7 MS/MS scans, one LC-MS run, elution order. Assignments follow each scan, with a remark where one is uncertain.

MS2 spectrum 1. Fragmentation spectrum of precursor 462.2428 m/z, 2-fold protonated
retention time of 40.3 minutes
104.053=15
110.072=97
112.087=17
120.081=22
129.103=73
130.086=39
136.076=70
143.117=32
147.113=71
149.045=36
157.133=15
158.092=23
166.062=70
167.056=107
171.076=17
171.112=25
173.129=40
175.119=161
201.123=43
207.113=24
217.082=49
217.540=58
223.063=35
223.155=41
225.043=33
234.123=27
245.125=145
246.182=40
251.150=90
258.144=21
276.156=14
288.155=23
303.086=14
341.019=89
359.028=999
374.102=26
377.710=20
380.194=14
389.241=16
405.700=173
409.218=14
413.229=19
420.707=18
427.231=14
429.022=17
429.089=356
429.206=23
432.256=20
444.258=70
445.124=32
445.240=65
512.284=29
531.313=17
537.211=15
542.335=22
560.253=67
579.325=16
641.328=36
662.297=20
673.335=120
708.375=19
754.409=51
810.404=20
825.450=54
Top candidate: IHLMQN[Ammonia-loss]GK, 50%; or IHLMQ[Ammonia-loss]NGK, 15%; or something unlisted, 35%
What each peak is for the leading candidate:
104.053=15 = Imm-M
110.072=97 = Imm-H
112.087=17 = n/a
120.081=22 = n/a
129.103=73 = y1-H2O
130.086=39 = y1-NH3
136.076=70 = n/a
143.117=32 = n/a
147.113=71 = y1
149.045=36 = n/a
157.133=15 = n/a
158.092=23 = n/a
166.062=70 = n/a
167.056=107 = n/a
171.076=17 = n/a
171.112=25 = n/a
173.129=40 = n/a
175.119=161 = n/a
201.123=43 = n/a
207.113=24 = n/a
217.082=49 = n/a
217.540=58 = n/a
223.063=35 = n/a
223.155=41 = a2
225.043=33 = n/a
234.123=27 = n/a
245.125=145 = n/a
246.182=40 = n/a
251.150=90 = b2
258.144=21 = n/a
276.156=14 = n/a
288.155=23 = n/a
303.086=14 = n/a
341.019=89 = n/a
359.028=999 = n/a
374.102=26 = n/a
377.710=20 = n/a
380.194=14 = n/a
389.241=16 = n/a
405.700=173 = y7^2
409.218=14 = n/a
413.229=19 = n/a
420.707=18 = n/a
427.231=14 = n/a
429.022=17 = n/a
429.089=356 = n/a
429.206=23 = y4
432.256=20 = n/a
444.258=70 = n/a
445.124=32 = n/a
445.240=65 = n/a
512.284=29 = n/a
531.313=17 = n/a
537.211=15 = n/a
542.335=22 = n/a
560.253=67 = y5
579.325=16 = n/a
641.328=36 = n/a
662.297=20 = n/a
673.335=120 = y6
708.375=19 = n/a
754.409=51 = n/a
810.404=20 = y7
825.450=54 = n/a

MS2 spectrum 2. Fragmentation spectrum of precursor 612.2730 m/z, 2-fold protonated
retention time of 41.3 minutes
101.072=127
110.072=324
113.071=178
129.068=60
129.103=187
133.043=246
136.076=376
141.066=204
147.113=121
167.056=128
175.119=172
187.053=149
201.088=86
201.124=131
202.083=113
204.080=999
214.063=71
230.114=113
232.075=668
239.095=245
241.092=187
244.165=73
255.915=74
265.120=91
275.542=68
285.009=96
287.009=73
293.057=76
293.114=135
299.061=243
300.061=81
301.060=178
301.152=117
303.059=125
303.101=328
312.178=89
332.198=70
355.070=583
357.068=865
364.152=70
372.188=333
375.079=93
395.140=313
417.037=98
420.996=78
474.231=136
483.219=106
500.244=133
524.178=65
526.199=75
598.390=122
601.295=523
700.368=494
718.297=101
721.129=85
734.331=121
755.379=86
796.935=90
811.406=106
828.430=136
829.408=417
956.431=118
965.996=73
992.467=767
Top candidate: C[Carbamidomethyl]AYEVTQAN[Ammonia-loss]GK, 75%; or something unlisted, 25%
What each peak is:
101.072=127 = Imm-Q
110.072=324 = n/a
113.071=178 = n/a
129.068=60 = n/a
129.103=187 = y1-H2O
133.043=246 = a1
136.076=376 = Imm-Y
141.066=204 = n/a
147.113=121 = y1
167.056=128 = n/a
175.119=172 = n/a
187.053=149 = n/a
201.088=86 = n/a
201.124=131 = internal VT
202.083=113 = n/a
204.080=999 = a2
214.063=71 = b2-H2O
230.114=113 = internal TQ
232.075=668 = b2
239.095=245 = n/a
241.092=187 = n/a
244.165=73 = n/a
255.915=74 = n/a
265.120=91 = internal YE-CO
275.542=68 = n/a
285.009=96 = n/a
287.009=73 = n/a
293.057=76 = n/a
293.114=135 = internal YE
299.061=243 = n/a
300.061=81 = n/a
301.060=178 = n/a
301.152=117 = y3
303.059=125 = n/a
303.101=328 = n/a
312.178=89 = n/a
332.198=70 = n/a
355.070=583 = n/a
357.068=865 = n/a
364.152=70 = internal AYE
372.188=333 = y4
375.079=93 = n/a
395.140=313 = b3
417.037=98 = n/a
420.996=78 = n/a
474.231=136 = n/a
483.219=106 = y5-NH3
500.244=133 = y5
524.178=65 = b4
526.199=75 = n/a
598.390=122 = n/a
601.295=523 = y6
700.368=494 = y7
718.297=101 = n/a
721.129=85 = n/a
734.331=121 = n/a
755.379=86 = n/a
796.935=90 = n/a
811.406=106 = y8-H2O
828.430=136 = n/a
829.408=417 = y8
956.431=118 = n/a
965.996=73 = n/a
992.467=767 = y9

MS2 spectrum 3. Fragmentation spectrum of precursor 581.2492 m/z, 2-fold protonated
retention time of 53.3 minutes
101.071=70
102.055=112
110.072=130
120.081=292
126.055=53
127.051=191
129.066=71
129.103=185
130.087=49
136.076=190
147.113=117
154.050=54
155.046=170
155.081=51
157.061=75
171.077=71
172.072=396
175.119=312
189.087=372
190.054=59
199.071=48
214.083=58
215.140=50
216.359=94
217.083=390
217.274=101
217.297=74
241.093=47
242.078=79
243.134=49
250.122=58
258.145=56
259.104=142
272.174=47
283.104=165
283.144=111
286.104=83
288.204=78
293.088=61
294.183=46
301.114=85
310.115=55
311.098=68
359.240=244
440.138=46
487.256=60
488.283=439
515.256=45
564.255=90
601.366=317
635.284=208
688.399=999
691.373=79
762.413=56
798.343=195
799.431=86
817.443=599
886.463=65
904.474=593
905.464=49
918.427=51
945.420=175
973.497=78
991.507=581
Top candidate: SEFYANEACK, 99%
What each peak is:
101.071=70 = n/a
102.055=112 = Imm-E
110.072=130 = n/a
120.081=292 = Imm-F
126.055=53 = n/a
127.051=191 = n/a
129.066=71 = n/a
129.103=185 = y1-H2O
130.087=49 = y1-NH3
136.076=190 = Imm-Y
147.113=117 = y1
154.050=54 = n/a
155.046=170 = n/a
155.081=51 = n/a
157.061=75 = n/a
171.077=71 = n/a
172.072=396 = n/a
175.119=312 = n/a
189.087=372 = a2
190.054=59 = n/a
199.071=48 = b2-H2O
214.083=58 = n/a
215.140=50 = n/a
216.359=94 = n/a
217.083=390 = b2
217.274=101 = n/a
217.297=74 = n/a
241.093=47 = n/a
242.078=79 = n/a
243.134=49 = n/a
250.122=58 = y2
258.145=56 = n/a
259.104=142 = n/a
272.174=47 = n/a
283.104=165 = n/a
283.144=111 = n/a
286.104=83 = n/a
288.204=78 = n/a
293.088=61 = n/a
294.183=46 = n/a
301.114=85 = n/a
310.115=55 = n/a
311.098=68 = n/a
359.240=244 = n/a
440.138=46 = n/a
487.256=60 = n/a
488.283=439 = n/a
515.256=45 = n/a
564.255=90 = y5
601.366=317 = n/a
635.284=208 = y6
688.399=999 = n/a
691.373=79 = n/a
762.413=56 = n/a
798.343=195 = y7
799.431=86 = n/a
817.443=599 = n/a
886.463=65 = n/a
904.474=593 = n/a
905.464=49 = n/a
918.427=51 = n/a
945.420=175 = y8
973.497=78 = n/a
991.507=581 = n/a

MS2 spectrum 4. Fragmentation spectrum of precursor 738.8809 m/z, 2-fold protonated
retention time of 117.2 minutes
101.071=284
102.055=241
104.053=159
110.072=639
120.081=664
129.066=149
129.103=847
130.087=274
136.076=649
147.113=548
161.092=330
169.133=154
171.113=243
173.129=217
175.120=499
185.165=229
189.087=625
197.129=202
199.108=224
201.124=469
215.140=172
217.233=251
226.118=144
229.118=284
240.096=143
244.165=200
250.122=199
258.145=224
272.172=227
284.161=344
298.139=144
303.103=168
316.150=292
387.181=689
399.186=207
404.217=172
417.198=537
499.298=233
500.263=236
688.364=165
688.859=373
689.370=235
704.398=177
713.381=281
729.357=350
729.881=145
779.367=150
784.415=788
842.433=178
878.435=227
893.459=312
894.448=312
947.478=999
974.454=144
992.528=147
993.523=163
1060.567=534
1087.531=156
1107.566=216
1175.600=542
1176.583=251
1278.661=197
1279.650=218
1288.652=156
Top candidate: TSLDLYANVIHCK, 99%
What each peak is:
101.071=284 = n/a
102.055=241 = n/a
104.053=159 = n/a
110.072=639 = Imm-H
120.081=664 = n/a
129.066=149 = n/a
129.103=847 = y1-H2O
130.087=274 = y1-NH3
136.076=649 = Imm-Y
147.113=548 = y1
161.092=330 = a2
169.133=154 = n/a
171.113=243 = n/a
173.129=217 = internal SL-CO
175.120=499 = n/a
185.165=229 = n/a
189.087=625 = b2
197.129=202 = n/a
199.108=224 = n/a
201.124=469 = internal SL
215.140=172 = n/a
217.233=251 = n/a
226.118=144 = n/a
229.118=284 = internal LD
240.096=143 = n/a
244.165=200 = n/a
250.122=199 = y2
258.145=224 = n/a
272.172=227 = n/a
284.161=344 = b3-H2O
298.139=144 = internal SLD-H2O
303.103=168 = n/a
316.150=292 = internal SLD
387.181=689 = y3
399.186=207 = b4-H2O
404.217=172 = n/a
417.198=537 = b4
499.298=233 = n/a
500.263=236 = y4
688.364=165 = y12^2
688.859=373 = n/a
689.370=235 = n/a
704.398=177 = n/a
713.381=281 = y6
729.357=350 = n/a
729.881=145 = precursor-H2O^2
779.367=150 = n/a
784.415=788 = y7
842.433=178 = n/a
878.435=227 = b8
893.459=312 = n/a
894.448=312 = n/a
947.478=999 = y8
974.454=144 = n/a
992.528=147 = n/a
993.523=163 = n/a
1060.567=534 = y9
1087.531=156 = n/a
1107.566=216 = n/a
1175.600=542 = y10
1176.583=251 = n/a
1278.661=197 = n/a
1279.650=218 = n/a
1288.652=156 = y11

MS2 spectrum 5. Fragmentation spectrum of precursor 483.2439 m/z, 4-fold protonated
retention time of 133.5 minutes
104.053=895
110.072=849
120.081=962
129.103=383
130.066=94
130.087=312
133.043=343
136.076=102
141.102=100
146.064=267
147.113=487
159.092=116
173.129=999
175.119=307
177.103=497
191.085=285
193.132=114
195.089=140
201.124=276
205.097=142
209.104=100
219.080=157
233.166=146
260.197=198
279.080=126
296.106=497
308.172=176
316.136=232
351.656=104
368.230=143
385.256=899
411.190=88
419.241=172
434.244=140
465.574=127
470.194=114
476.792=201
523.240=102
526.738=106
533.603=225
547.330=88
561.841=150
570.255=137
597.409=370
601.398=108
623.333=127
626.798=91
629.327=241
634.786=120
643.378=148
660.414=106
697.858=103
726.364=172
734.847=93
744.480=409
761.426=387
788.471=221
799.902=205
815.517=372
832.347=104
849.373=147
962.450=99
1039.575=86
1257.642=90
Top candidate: MSIFGHSMGGHGALICALK, 99%
What each peak is:
104.053=895 = Imm-M
110.072=849 = Imm-H
120.081=962 = Imm-F
129.103=383 = y1-H2O
130.066=94 = n/a
130.087=312 = y1-NH3
133.043=343 = n/a
136.076=102 = n/a
141.102=100 = n/a
146.064=267 = n/a
147.113=487 = y1
159.092=116 = n/a
173.129=999 = n/a
175.119=307 = n/a
177.103=497 = n/a
191.085=285 = a2
193.132=114 = n/a
195.089=140 = n/a
201.124=276 = n/a
205.097=142 = n/a
209.104=100 = n/a
219.080=157 = b2
233.166=146 = n/a
260.197=198 = y2
279.080=126 = n/a
296.106=497 = n/a
308.172=176 = n/a
316.136=232 = n/a
351.656=104 = n/a
368.230=143 = n/a
385.256=899 = n/a
411.190=88 = n/a
419.241=172 = n/a
434.244=140 = y4
465.574=127 = y14^3
470.194=114 = n/a
476.792=201 = n/a
523.240=102 = n/a
526.738=106 = n/a
533.603=225 = y16^3
547.330=88 = y5
561.841=150 = n/a
570.255=137 = n/a
597.409=370 = n/a
601.398=108 = n/a
623.333=127 = n/a
626.798=91 = n/a
629.327=241 = y13^2
634.786=120 = n/a
643.378=148 = n/a
660.414=106 = y6
697.858=103 = y14^2
726.364=172 = y15^2
734.847=93 = n/a
744.480=409 = n/a
761.426=387 = n/a
788.471=221 = y8
799.902=205 = y16^2
815.517=372 = n/a
832.347=104 = n/a
849.373=147 = n/a
962.450=99 = n/a
1039.575=86 = y11
1257.642=90 = y13

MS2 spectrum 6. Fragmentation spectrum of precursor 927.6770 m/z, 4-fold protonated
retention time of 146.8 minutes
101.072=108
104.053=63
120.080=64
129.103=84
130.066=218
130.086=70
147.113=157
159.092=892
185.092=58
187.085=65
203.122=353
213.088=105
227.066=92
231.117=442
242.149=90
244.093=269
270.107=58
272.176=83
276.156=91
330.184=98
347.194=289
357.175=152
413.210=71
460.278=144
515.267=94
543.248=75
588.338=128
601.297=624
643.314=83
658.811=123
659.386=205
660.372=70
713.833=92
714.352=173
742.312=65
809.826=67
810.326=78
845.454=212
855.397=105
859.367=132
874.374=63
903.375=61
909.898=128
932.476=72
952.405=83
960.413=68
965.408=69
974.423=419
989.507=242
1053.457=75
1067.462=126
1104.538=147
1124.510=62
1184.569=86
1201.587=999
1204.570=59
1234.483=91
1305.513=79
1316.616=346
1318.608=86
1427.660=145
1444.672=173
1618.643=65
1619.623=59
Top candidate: MVVGGAQAGDAGTYHC[Carbamidomethyl]TAAEW[Oxidation]IQDPDGSWAQIAEK picked at isotope +1, 90%
What each peak is:
101.072=108 = Imm-Q
104.053=63 = Imm-M
120.080=64 = n/a
129.103=84 = y1-H2O
130.066=218 = n/a
130.086=70 = y1-NH3
147.113=157 = y1
159.092=892 = Imm-W
185.092=58 = internal DP-CO
187.085=65 = n/a
203.122=353 = a2
213.088=105 = internal DP
227.066=92 = n/a
231.117=442 = b2
242.149=90 = internal IQ
244.093=269 = internal QD
270.107=58 = internal PDG
272.176=83 = n/a
276.156=91 = y2
330.184=98 = b3
347.194=289 = y3
357.175=152 = internal IQD
413.210=71 = n/a
460.278=144 = y4
515.267=94 = b6
543.248=75 = n/a
588.338=128 = y5
601.297=624 = y11^2
643.314=83 = n/a
658.811=123 = y12^2
659.386=205 = n/a
660.372=70 = n/a
713.833=92 = y13-H2O^2
714.352=173 = n/a
742.312=65 = n/a
809.826=67 = n/a
810.326=78 = n/a
845.454=212 = y7
855.397=105 = n/a
859.367=132 = n/a
874.374=63 = b18^2
903.375=61 = n/a
909.898=128 = b19^2
932.476=72 = n/a
952.405=83 = n/a
960.413=68 = n/a
965.408=69 = b20-H2O^2
974.423=419 = b20^2
989.507=242 = y9
1053.457=75 = n/a
1067.462=126 = n/a
1104.538=147 = y10
1124.510=62 = n/a
1184.569=86 = y11-NH3
1201.587=999 = y11
1204.570=59 = n/a
1234.483=91 = n/a
1305.513=79 = n/a
1316.616=346 = y12
1318.608=86 = n/a
1427.660=145 = y13-NH3
1444.672=173 = y13
1618.643=65 = n/a
1619.623=59 = n/a

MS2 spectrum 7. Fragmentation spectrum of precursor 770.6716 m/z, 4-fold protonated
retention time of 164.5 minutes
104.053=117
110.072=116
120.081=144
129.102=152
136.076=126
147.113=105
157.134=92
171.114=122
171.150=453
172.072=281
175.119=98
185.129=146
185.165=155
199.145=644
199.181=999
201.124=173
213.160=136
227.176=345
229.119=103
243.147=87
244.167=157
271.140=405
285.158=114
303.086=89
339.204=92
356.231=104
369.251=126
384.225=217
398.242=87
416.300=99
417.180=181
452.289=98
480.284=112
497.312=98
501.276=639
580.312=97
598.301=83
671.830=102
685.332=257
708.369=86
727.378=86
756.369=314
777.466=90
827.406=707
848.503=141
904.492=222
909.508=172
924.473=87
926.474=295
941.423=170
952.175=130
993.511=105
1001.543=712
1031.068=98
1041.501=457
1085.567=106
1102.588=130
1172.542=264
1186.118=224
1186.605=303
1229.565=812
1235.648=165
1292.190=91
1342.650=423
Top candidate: LLGNVLVCVLAHHFGKEFTPPVQAAYQK, 90%
What each peak is:
104.053=117 = n/a
110.072=116 = Imm-H
120.081=144 = Imm-F
129.102=152 = y1-H2O
136.076=126 = Imm-Y
147.113=105 = y1
157.134=92 = n/a
171.114=122 = n/a
171.150=453 = n/a
172.072=281 = n/a
175.119=98 = n/a
185.129=146 = n/a
185.165=155 = n/a
199.145=644 = n/a
199.181=999 = a2
201.124=173 = n/a
213.160=136 = n/a
227.176=345 = b2
229.119=103 = n/a
243.147=87 = n/a
244.167=157 = n/a
271.140=405 = internal GNV
285.158=114 = internal LGN
303.086=89 = n/a
339.204=92 = n/a
356.231=104 = n/a
369.251=126 = n/a
384.225=217 = internal LGNV
398.242=87 = b4
416.300=99 = n/a
417.180=181 = n/a
452.289=98 = n/a
480.284=112 = b5-NH3
497.312=98 = b5
501.276=639 = y9^2
580.312=97 = y5
598.301=83 = n/a
671.830=102 = n/a
685.332=257 = n/a
708.369=86 = y6
727.378=86 = n/a
756.369=314 = n/a
777.466=90 = n/a
827.406=707 = n/a
848.503=141 = n/a
904.492=222 = y8
909.508=172 = n/a
924.473=87 = y16^2
926.474=295 = n/a
941.423=170 = n/a
952.175=130 = n/a
993.511=105 = n/a
1001.543=712 = y9
1031.068=98 = b19-H2O^2
1041.501=457 = n/a
1085.567=106 = y10-NH3
1102.588=130 = y10
1172.542=264 = n/a
1186.118=224 = y21^2
1186.605=303 = n/a
1229.565=812 = n/a
1235.648=165 = y22^2
1292.190=91 = y23^2
1342.650=423 = n/a

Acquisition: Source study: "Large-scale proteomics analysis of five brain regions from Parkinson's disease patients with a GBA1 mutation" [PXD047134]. The sample analysed here came from Homo sapiens. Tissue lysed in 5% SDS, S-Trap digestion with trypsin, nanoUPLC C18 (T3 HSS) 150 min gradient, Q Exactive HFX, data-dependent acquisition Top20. Conditions of this sample: material: brain tissue; clinical group: idiopathic Parkinson's disease. The digest was prepared with trypsin. Frag. method: HCD.